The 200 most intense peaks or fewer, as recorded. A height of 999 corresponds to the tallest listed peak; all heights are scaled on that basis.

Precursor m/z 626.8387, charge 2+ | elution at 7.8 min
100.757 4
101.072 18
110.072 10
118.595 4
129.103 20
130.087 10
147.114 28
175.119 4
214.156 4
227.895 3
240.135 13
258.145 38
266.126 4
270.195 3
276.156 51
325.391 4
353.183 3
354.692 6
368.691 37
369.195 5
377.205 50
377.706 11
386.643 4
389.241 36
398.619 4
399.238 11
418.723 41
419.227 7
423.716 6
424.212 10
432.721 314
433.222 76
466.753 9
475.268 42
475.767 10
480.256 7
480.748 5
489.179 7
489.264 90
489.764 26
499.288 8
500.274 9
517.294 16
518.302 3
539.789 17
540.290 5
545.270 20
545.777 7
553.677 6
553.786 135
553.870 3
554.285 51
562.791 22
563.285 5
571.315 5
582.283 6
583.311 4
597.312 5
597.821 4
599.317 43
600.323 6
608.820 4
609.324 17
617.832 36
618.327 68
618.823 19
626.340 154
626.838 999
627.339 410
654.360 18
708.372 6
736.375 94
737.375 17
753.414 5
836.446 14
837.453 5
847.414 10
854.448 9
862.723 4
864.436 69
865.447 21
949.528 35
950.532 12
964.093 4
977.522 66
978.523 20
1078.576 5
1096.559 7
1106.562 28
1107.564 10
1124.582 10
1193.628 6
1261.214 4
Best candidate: RLEAEHQIEK
Certainty: firm, 99%
PTMs: none | Calculated monoisotopic mass: 1251.6571 Da | Mass error: +4.5 ppm | Bonds covered: 8 of 9 | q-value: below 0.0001 | Taxon: Nitratidesulfovibrio vulgaris | Precursor neutral mass: 1251.663 Da | Order not fixed by the main ion series: A4-E5
Ions assigned:
ion	m/z
y1+	147.11
y2+	276.16
y3+	389.24
y4+	517.29
y5+	654.36
y7+	854.45
y9+	1096.56
b2+	270.20
b3+	399.24
b5+	599.32
b6+	736.38
b6++	368.69
b7+	864.44
b7++	432.72
b8+	977.52
b8++	489.26
b9+	1106.56
b9++	553.79
y1-H2O+	129.10
y1-NH3+	130.09
y2-H2O+	258.15
y4-H2O+	499.29
y4-NH3+	500.27
y7-H2O++	418.72
b7-NH3+	847.41
b7-H2O++	423.72
b7-NH3++	424.21
b8-H2O++	480.26
b8-NH3++	480.75
b9-NH3++	545.27
a7+	836.45
a8+	949.53
precursor-H2O++	617.83
precursor-NH3++	618.33
precursor++	626.84
int. HQ	266.13
imm Q	101.07
imm H	110.07
b6++ isotope	369.20
y7-H2O++ isotope	419.23
b7++ isotope	433.22
b8++ isotope	489.76
y4+ isotope	518.30
b9-NH3++ isotope	545.78
b9++ isotope	554.29
b5+ isotope	600.32
precursor-NH3++ isotope	618.82
precursor++ isotope	627.34
b6+ isotope	737.38
a7+ isotope	837.45
a8+ isotope	950.53
b8+ isotope	978.52
b9+ isotope	1107.56

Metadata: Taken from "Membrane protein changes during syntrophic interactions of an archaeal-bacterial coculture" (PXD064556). The study covers Nitratidesulfovibrio vulgaris str. Hildenborough and Methanococcus maripaludis S2. The protease here was trypsin. The measurements used Orbitrap Exploris 480 as the mass spectrometer and HCD for fragmentation.